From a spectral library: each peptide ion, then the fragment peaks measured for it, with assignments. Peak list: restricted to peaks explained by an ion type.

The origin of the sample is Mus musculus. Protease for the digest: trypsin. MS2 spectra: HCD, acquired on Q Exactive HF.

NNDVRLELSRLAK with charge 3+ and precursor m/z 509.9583
x: 129.10 | abundance: 42 | label: y1-H2O
x: 130.09 | abundance: 27 | label: y1-NH3
x: 147.11 | abundance: 37 | label: y1
x: 212.07 | abundance: 21 | label: b2-NH3
x: 395.59 | abundance: 17 | label: y10+++
x: 504.28 | abundance: 28 | label: p-NH3+++
x: 543.35 | abundance: 17 | label: y9++
x: 574.37 | abundance: 18 | label: y5
x: 592.88 | abundance: 100 | label: y10++
x: 650.39 | abundance: 61 | label: y11++
x: 687.46 | abundance: 18 | label: y6
x: 698.90 | abundance: 20 | label: y12-NH3++
x: 707.41 | abundance: 47 | label: y12++
ID confidence: very high

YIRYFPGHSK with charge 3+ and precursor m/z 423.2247
x: 110.07 | abundance: 62 | label: imm H
x: 120.08 | abundance: 63 | label: imm F
x: 129.10 | abundance: 56 | label: y1-H2O
x: 130.09 | abundance: 24 | label: y1-NH3
x: 136.08 | abundance: 100 | label: imm Y
x: 147.11 | abundance: 53 | label: y1
x: 195.09 | abundance: 11 | label: internal-GH
x: 216.13 | abundance: 8 | label: y2-H2O
x: 225.10 | abundance: 11 | label: internal-HS
x: 234.14 | abundance: 33 | label: y2
x: 249.16 | abundance: 16 | label: a2
x: 263.14 | abundance: 17 | label: y5++
x: 292.14 | abundance: 10 | label: internal-PGH
x: 353.19 | abundance: 10 | label: y3-H2O
x: 371.20 | abundance: 12 | label: y3
x: 379.17 | abundance: 9 | label: internal-PGHS
x: 428.23 | abundance: 19 | label: y4
x: 433.25 | abundance: 21 | label: b3
x: 507.27 | abundance: 11 | label: y5-H2O
x: 525.28 | abundance: 51 | label: y5
x: 552.80 | abundance: 14 | label: y9++
x: 568.32 | abundance: 9 | label: a4
x: 596.32 | abundance: 19 | label: b4
x: 715.39 | abundance: 17 | label: a5
x: 743.39 | abundance: 18 | label: b5
ID confidence: very high